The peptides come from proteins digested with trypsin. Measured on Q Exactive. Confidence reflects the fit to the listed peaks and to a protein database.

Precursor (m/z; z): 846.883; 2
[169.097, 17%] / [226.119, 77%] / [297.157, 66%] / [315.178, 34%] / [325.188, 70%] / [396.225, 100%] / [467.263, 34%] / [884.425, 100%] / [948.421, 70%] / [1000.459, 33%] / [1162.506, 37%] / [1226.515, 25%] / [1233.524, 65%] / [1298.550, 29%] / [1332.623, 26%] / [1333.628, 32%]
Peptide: APQVAYDGPGTASDGMR
ID confidence: very likely, 90%
Formula: C70H109N21O26S
Theoretical neutral mass: 1691.7573 Da
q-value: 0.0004
Residues the ladder does not order: A1-P2, Y6-D7, G8-R17
Annotation:
mz,ion
169.097,b2+
297.157,b3+
325.188,internal-PQV
396.225,b4+
467.263,b5+
948.421,y10+
1226.515,y12+